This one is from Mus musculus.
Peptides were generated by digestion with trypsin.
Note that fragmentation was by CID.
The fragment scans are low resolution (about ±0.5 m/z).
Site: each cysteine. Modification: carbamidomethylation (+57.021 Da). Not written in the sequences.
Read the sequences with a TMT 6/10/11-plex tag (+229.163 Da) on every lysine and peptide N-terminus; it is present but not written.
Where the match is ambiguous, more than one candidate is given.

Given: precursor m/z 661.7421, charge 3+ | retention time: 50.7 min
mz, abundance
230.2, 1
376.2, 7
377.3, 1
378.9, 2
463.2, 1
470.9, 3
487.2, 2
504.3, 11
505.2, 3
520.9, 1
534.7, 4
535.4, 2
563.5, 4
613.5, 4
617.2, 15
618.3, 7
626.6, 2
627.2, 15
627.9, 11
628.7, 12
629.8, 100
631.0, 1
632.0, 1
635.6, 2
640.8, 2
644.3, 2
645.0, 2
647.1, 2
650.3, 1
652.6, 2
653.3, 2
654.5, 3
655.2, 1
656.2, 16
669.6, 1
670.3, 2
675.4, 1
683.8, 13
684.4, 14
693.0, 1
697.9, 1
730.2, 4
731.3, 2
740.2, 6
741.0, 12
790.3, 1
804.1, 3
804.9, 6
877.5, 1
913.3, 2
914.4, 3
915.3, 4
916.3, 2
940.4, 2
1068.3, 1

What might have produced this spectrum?
- RQLEIAQGQILQK (prob. 0.99)

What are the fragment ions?
617.2 = y3 | 683.8 = b10 2+ | 627.9 = b9 2+ | 504.3 = y2 | 376.2 = y1 | 618.3 = y3 13C | 740.2 = b11 2+ | 534.7 = b7 2+ | 730.2 = y4 | 915.3 = y6 | 505.2 = y2 13C | 470.9 = b6 2+ | 916.3 = y6 13C | 487.2 = y2-NH3 | 731.3 = y4 13C | 377.3 = y1 13C